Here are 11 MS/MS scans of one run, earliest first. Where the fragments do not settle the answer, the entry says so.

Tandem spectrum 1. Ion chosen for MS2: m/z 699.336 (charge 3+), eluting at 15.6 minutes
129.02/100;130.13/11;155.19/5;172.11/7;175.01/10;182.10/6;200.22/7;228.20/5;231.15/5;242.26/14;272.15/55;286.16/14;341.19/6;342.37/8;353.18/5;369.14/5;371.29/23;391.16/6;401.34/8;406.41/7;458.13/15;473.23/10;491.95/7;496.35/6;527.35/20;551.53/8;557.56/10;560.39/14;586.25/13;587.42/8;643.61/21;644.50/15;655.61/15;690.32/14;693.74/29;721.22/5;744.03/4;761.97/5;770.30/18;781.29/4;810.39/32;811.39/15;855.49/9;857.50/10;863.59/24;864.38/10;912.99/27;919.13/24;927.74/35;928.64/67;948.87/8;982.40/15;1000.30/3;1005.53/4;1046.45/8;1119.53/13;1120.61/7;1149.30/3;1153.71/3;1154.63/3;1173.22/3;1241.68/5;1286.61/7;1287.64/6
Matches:
#1 IKEWYEKHGN(+0.98)SHQGEPR: about even
#2 IKEWYEKHGNSHQ(+0.98)GEPR: about even
The peaks do not settle the modification site.
Fragment matches for the leading candidate: [(175.01, "y(1)"), (272.15, "y(2)"), (401.34, "y(3)"), (458.13, "y(4)"), (586.25, "y(5)"), (810.39, "y(7)"), (982.40, "y(9)"), (491.95, "y(9)²⁺"), (1119.53, "y(10)"), (560.39, "y(10)²⁺"), (770.30, "y(13)²⁺"), (863.59, "y(14)²⁺"), (927.74, "y(15)²⁺"), (242.26, "b(2)"), (371.29, "b(3)"), (1286.61, "b(10)"), (643.61, "b(10)²⁺"), (912.99, "b(15)²⁺"), (919.13, "y(15)-H2O²⁺"), (353.18, "b(3)-H2O"), (811.39, "y(7) M+1"), (1120.61, "y(10) M+1"), (1287.64, "b(10) M+1")]

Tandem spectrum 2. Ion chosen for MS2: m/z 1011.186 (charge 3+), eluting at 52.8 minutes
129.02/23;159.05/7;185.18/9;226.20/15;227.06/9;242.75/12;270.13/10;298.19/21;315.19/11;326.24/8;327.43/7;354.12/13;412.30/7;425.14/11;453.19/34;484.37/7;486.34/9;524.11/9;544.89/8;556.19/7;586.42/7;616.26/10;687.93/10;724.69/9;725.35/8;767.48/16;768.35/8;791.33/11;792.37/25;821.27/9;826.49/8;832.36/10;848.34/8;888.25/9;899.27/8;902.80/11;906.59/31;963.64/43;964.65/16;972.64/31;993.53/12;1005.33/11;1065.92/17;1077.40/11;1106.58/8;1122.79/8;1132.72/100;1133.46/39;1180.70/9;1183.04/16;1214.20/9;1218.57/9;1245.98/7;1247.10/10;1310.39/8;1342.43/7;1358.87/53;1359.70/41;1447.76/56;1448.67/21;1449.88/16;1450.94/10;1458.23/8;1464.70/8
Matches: unassigned

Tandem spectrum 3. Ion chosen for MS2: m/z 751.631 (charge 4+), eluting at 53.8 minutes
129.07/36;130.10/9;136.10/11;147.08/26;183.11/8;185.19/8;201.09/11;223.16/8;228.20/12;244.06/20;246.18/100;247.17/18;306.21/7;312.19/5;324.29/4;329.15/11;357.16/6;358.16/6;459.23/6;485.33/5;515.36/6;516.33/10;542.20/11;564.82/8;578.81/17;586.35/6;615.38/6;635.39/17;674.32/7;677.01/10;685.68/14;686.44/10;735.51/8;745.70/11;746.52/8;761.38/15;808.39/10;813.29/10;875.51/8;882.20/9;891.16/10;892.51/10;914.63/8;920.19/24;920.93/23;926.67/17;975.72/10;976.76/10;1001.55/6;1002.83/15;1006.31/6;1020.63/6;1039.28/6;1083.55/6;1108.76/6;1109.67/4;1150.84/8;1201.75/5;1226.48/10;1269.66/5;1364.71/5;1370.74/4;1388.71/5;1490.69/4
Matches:
#1 GADINAPDKHHITPLLSAVYEGHVSC[+31.9898]VK: less likely
Fragment matches: [(147.08, "y(1)"), (246.18, "y(2)"), (761.38, "y(7)"), (920.93, "y(25)³⁺"), (129.07, "b(2)"), (244.06, "b(3)"), (357.16, "b(4)"), (542.20, "b(6)"), (578.81, "b(11)²⁺"), (1269.66, "b(12)"), (635.39, "b(12)²⁺"), (891.16, "b(17)²⁺"), (926.67, "b(18)²⁺"), (1150.84, "b(22)²⁺"), (813.29, "b(23)³⁺"), (920.19, "b(26)³⁺"), (228.20, "y(2)-H2O"), (808.39, "y(15)-H2O²⁺"), (1001.55, "b(10)-H2O"), (329.15, "a(4)"), (136.10, "immonium Y")]

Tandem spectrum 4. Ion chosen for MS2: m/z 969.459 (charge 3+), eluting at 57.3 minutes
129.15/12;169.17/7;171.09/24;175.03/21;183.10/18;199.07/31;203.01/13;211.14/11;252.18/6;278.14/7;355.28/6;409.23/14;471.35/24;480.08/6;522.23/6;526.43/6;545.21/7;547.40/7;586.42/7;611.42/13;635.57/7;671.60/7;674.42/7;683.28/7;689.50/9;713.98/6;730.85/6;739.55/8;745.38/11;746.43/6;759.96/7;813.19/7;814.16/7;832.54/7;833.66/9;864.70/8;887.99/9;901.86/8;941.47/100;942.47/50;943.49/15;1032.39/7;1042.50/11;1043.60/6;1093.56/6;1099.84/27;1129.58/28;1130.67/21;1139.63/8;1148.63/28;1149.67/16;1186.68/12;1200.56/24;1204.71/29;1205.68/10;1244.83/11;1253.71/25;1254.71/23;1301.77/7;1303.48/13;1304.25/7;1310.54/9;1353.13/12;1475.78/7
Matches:
#1 MAPTPIPTRS(+79.97)PSDSSTASTPVAEQIER: more likely than not
#2 MAPTPIPTRSPS(+79.97)DSSTASTPVAEQIER: less likely
#3 MAPTPIPT(+79.97)RSPSDSSTASTPVAEQIER: less likely
The peaks do not settle the modification site.
Fragment matches for the leading candidate: [(175.03, "y(1)"), (545.21, "y(4)"), (674.42, "y(5)"), (745.38, "y(6)"), (941.47, "y(8)"), (471.35, "y(8)²⁺"), (1042.50, "y(9)"), (1129.58, "y(10)"), (1200.56, "y(11)"), (1301.77, "y(12)"), (1475.78, "y(14)"), (887.99, "y(17)²⁺"), (1148.63, "y(21)²⁺"), (1253.71, "y(23)²⁺"), (1353.13, "y(25)²⁺"), (203.01, "b(2)"), (611.42, "b(6)"), (1139.63, "y(21)-H2O²⁺"), (1204.71, "y(23)-H3PO4²⁺"), (1099.84, "y(20)²⁺ or y(21)-H3PO4²⁺"), (746.43, "y(6) M+1"), (942.47, "y(8) M+1"), (1043.60, "y(9) M+1"), (1130.67, "y(10) M+1")]

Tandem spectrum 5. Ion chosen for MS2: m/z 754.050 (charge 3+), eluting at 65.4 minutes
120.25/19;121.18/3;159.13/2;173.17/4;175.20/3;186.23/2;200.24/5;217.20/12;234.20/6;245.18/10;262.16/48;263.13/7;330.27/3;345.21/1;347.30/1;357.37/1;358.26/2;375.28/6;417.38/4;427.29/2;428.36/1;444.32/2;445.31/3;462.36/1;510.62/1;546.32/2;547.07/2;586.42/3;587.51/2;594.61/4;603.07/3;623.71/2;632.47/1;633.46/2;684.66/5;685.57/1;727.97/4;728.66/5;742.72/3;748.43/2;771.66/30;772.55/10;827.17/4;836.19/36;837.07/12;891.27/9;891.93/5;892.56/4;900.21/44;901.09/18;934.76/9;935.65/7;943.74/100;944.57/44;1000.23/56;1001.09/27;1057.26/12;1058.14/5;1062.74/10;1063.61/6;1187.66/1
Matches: no confident match

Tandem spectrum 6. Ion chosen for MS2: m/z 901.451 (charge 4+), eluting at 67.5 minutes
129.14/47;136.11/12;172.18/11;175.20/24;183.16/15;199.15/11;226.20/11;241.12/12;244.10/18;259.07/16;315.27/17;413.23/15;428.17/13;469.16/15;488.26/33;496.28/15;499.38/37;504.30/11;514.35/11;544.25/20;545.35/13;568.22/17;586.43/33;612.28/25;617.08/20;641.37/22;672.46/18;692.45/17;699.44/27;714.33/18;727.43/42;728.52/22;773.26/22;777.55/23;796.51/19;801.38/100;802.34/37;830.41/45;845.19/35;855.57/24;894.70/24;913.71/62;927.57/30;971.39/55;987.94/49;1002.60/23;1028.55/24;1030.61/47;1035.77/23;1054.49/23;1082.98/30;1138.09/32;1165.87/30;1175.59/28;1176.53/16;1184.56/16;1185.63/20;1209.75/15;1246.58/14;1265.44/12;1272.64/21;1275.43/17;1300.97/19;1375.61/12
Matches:
#1 GNSVGVKPDAEMSPYMLHTTLGNEAFKDIPVQR selected as M+1: highly likely
#2 GNSVGVKPDAEMSPYMLHTTLGN(+0.98)EAFKDIPVQR: less likely
The 1 Da shift has two readings: isotope or deamidation.
Calculated monoisotopic mass: 3600.7705 Da
Fragment matches for the leading candidate: [(175.20, "y(1)"), (499.38, "y(4)"), (612.28, "y(5)"), (727.43, "y(6)"), (855.57, "y(7)"), (1002.60, "y(8)"), (845.19, "y(15)²⁺"), (913.71, "y(16)²⁺"), (1035.77, "y(18)²⁺"), (1165.87, "y(20)²⁺"), (777.55, "y(20)³⁺"), (987.94, "y(26)³⁺"), (1030.61, "y(27)³⁺"), (172.18, "b(2)"), (259.07, "b(3)"), (514.35, "b(6)"), (1054.49, "b(11)"), (1185.63, "b(12)"), (1272.64, "b(13)"), (672.46, "b(19)³⁺"), (1300.97, "b(25)²⁺"), (241.12, "b(3)-H2O"), (496.28, "b(6)-H2O"), (136.11, "immonium Y"), (728.52, "y(6) M+1")]

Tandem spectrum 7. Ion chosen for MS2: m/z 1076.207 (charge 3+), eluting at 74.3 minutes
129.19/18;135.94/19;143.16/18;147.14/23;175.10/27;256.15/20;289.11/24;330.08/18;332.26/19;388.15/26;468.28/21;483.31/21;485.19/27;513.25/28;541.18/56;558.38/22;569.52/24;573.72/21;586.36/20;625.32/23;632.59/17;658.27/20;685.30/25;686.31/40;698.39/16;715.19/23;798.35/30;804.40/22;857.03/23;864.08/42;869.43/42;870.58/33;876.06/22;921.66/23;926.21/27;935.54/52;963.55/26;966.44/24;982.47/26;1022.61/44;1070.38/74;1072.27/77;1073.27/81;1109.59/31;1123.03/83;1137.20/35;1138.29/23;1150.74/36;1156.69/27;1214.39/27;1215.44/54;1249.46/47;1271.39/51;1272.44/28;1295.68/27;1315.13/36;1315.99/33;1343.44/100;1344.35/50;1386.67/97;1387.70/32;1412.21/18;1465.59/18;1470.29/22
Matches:
#1 SSNDHGSLALTPRPQ(+0.98)LELAESSPAASFLSSR: more likely than not
#2 SSNDHGSLALTPRPQLELAESSPAASFLSSR selected as M+1: less likely
The 1 Da shift has two readings: isotope or deamidation.
Fragment matches for the leading candidate: [(935.54, "y(9)"), (468.28, "y(9)²⁺"), (1022.61, "y(10)"), (1109.59, "y(11)"), (1123.03, "y(21)²⁺"), (1215.44, "y(23)²⁺"), (1315.13, "y(25)²⁺"), (1412.21, "y(27)²⁺"), (289.11, "b(3)"), (541.18, "b(5)"), (685.30, "b(7)"), (798.35, "b(8)"), (869.43, "b(9)"), (982.47, "b(10)"), (332.26, "y(3)-NH3"), (147.14, "a(2)"), (513.25, "a(5)"), (175.10, "b(2) or y(1)"), (1070.38, "parent-H2O³⁺")]

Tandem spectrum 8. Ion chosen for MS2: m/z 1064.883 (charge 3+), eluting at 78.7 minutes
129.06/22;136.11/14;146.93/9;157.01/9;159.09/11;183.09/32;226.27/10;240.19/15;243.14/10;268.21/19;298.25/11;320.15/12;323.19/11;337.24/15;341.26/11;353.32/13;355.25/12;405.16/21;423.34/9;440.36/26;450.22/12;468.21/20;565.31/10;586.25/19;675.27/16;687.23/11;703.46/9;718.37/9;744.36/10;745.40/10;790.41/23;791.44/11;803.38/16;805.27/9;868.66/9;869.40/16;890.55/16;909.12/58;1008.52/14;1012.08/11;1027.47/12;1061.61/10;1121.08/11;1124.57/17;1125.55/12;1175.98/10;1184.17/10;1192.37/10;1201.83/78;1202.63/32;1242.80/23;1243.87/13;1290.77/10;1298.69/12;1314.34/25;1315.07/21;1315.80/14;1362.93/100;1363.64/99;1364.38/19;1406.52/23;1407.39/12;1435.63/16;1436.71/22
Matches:
#1 LGPISPPQPPSVSAWN(+0.98)KPLTSFGSAPSSEGAK: about even
#2 LGPISPPQPPSVSAWNKPLTSFGSAPSSEGAK selected as M+1: less likely
The 1 Da shift has two readings: isotope or deamidation.
Fragment matches for the leading candidate: [(675.27, "y(7)"), (1124.57, "y(12)"), (1435.63, "y(15)"), (718.37, "y(15)²⁺"), (1012.08, "y(20)²⁺"), (1061.61, "y(21)²⁺"), (1201.83, "y(24)²⁺"), (1362.93, "y(27)²⁺"), (909.12, "y(27)³⁺"), (1406.52, "y(28)²⁺"), (1027.47, "y(31)³⁺"), (268.21, "b(3)"), (468.21, "b(5)"), (565.31, "b(6)"), (790.41, "b(8)"), (129.06, "y(1)-H2O"), (450.22, "b(5)-H2O"), (869.40, "b(9)-H2O"), (240.19, "a(3)"), (159.09, "immonium W"), (791.44, "b(8) M+1"), (1125.55, "y(12) M+1")]

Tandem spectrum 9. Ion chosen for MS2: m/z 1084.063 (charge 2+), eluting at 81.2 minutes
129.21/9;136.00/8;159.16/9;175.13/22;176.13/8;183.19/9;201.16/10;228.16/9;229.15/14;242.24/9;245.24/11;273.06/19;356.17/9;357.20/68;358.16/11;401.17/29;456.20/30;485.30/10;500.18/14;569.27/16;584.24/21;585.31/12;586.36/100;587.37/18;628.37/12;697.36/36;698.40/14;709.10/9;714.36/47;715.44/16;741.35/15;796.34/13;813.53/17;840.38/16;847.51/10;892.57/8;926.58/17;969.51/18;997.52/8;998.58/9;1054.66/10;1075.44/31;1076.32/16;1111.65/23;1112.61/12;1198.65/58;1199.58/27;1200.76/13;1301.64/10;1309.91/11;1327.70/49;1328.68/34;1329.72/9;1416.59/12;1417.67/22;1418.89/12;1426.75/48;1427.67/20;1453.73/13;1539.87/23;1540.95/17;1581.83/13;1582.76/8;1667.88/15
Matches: not identified

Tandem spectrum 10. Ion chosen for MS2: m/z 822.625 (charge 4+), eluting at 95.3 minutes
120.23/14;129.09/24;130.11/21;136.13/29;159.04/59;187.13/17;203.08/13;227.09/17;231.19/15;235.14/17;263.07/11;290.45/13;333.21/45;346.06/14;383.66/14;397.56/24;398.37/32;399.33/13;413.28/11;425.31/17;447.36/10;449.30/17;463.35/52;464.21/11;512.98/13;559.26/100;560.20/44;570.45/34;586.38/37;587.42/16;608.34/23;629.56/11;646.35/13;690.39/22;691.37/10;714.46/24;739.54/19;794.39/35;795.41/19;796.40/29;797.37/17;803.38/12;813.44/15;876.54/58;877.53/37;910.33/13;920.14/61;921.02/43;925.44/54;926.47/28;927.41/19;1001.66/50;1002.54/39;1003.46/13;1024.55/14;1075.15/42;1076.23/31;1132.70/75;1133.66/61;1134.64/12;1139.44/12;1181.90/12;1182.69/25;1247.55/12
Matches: none found

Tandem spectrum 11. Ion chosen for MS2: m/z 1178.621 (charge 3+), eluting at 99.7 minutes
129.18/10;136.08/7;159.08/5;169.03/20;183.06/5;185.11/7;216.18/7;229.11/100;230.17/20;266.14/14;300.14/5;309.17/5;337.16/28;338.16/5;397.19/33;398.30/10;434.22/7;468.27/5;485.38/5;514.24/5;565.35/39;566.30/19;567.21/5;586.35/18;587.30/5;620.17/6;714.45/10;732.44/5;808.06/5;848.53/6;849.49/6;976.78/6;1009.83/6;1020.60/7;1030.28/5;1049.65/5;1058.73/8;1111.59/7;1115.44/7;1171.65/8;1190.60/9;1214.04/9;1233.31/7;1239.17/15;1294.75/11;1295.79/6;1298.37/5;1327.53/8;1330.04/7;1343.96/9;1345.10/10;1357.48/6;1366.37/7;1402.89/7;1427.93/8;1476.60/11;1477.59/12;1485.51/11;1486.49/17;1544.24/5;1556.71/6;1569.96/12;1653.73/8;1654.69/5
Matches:
#1 LEQLDHRKPSPAQAAET(+79.97)PALELPLPSVPAPAPL: about even
#2 LEQLDHRKPS(+79.97)PAQAAETPALELPLPSVPAPAPL: less likely
The peaks do not settle the modification site.
Fragment matches for the leading candidate: [(229.11, "y(2)"), (300.14, "y(3)"), (397.19, "y(4)"), (468.27, "y(5)"), (565.35, "y(6)"), (848.53, "y(9)"), (1058.73, "y(11)"), (1171.65, "y(12)"), (1020.60, "b(8)"), (1343.96, "b(24)²⁺"), (1485.51, "b(27)²⁺"), (1294.75, "b(24)-H3PO4²⁺"), (398.30, "y(4) M+1"), (566.30, "y(6) M+1")]

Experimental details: Origin (species): Homo sapiens. Proteins were digested with trypsin. Instrument: Orbitrap Fusion, HCD. Expect fragment mass errors of up to 0.5 m/z.